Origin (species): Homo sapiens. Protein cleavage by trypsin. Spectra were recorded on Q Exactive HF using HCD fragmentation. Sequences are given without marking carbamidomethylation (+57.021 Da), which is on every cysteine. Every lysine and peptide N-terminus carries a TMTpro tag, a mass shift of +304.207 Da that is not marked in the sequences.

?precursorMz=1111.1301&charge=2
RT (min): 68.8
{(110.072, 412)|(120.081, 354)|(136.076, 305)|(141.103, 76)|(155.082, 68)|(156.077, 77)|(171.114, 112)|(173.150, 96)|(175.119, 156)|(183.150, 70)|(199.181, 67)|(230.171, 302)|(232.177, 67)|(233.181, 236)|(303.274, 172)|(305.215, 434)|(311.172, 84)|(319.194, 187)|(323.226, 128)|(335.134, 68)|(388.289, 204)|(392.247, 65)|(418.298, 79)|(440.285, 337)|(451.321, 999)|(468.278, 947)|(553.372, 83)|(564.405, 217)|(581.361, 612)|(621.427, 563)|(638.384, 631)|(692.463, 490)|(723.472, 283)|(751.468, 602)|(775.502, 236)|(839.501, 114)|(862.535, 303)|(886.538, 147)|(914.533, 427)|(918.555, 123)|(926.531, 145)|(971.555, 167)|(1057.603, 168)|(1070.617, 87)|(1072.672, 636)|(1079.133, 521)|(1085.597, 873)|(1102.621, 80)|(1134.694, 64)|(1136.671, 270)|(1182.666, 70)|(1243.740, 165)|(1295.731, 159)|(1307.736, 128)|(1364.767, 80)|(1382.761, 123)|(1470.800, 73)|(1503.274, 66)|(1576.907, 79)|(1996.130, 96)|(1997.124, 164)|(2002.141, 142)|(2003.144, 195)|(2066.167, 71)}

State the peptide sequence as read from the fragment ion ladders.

The precursor at m/z 1111.1301, charge 2+, has a neutral mass of 2220.246 Da.

Reading from the C-terminal end, the y series starts at water plus a proton (19.018):
y1 451.321: +432.303 = K(+304.21)
y2 564.405: +113.084 = L/I
y3 621.427: +57.022 = G
y4 692.463: +71.036 = A
y5 839.501: +147.038 = M(+15.99)
y6 926.531: +87.030 = S
y8 1136.671: +210.140 = maybe L/I + P; order not shown
y10 1307.736: +171.065 = maybe G + N; order not shown
y11 1470.800: +163.064 = Y
Gap from the last y ion to MH+: 750.45 = a gap that this step does not resolve

b ladder (N-terminus first), start = proton (1.007):
b1 468.278: +467.271 = Y with the terminal +304.21
b2 581.361: +113.083 = L/I
b3 638.384: +57.023 = G
b4 751.468: +113.084 = L/I
b5 914.533: +163.065 = Y
b6 971.555: +57.022 = G
b7 1085.597: +114.042 = N
b9 1295.731: +210.134 = maybe L/I + P; order not shown
b10 1382.761: +87.030 = S

These singly charged ions give only part of the sequence: YLGLYGN[210.134]SM[Oxidation]AGLK. I and L are not distinguished.

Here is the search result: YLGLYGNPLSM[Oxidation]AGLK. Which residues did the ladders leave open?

210.134: PL, 210.137 by calculation
Total: 2220.247 Da calculated, 2220.246 Da from the precursor.

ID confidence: secure, 99%
Interpreted peaks: [(451.321, "y1"), (564.405, "y2"), (621.427, "y3"), (692.463, "y4"), (839.501, "y5"), (926.531, "y6"), (1136.671, "y8"), (1307.736, "y10"), (1470.800, "y11"), (468.278, "b1"), (581.361, "b2"), (638.384, "b3"), (751.468, "b4"), (914.533, "b5"), (971.555, "b6"), (1085.597, "b7"), (1295.731, "b9"), (1382.761, "b10"), (775.502, "y5-CH4SO"), (862.535, "y6-CH4SO"), (1072.672, "y8-CH4SO"), (1243.740, "y10-CH4SO"), (1576.907, "y13-CH4SO"), (1364.767, "b10-H2O"), (440.285, "a1"), (553.372, "a2"), (723.472, "a4"), (886.538, "a5"), (1057.603, "a7"), (1079.133, "prec-CH4SO++"), (1102.621, "prec-NH3++"), (171.114, "int(LG)"), (335.134, "int(YGN)"), (136.076, "immonium Y"), (305.215, "intact tag")]